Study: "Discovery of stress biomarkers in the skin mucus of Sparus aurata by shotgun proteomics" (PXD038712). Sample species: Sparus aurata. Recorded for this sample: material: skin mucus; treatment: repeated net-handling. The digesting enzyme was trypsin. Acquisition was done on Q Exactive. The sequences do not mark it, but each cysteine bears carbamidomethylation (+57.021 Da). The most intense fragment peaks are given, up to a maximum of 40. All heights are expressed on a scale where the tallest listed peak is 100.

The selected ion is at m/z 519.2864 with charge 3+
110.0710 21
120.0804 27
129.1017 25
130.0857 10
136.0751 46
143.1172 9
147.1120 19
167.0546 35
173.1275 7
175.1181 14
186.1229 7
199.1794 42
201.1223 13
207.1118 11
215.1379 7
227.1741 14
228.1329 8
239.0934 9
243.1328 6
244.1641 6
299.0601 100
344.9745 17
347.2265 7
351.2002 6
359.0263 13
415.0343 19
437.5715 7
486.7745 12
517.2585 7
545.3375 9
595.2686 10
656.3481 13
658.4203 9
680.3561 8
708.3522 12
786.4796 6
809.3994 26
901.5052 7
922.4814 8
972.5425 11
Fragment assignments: 175.1181 -> y1; 228.1329 -> b3; 486.7745 -> y8^2+; 545.3375 -> y4; 656.3481 -> y11-NH3^2+; 658.4203 -> y5; 786.4796 -> y6; 901.5052 -> y7; 972.5425 -> y8
Ranking:
1) GGLQEVADQLELKR (90%)
Formula: C66H114N20O23
Calculated monoisotopic mass: 1554.8366 Da
Precursor error: +0.5 ppm
Share of listed intensity explained: 14%
Backbone bonds with an ion: 7 of 13
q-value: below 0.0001
From protein: poly(A)-specific ribonuclease (CNOT8, A0A671TTC9)
Protein positions: 207-220
Neutral mass: 1554.837 Da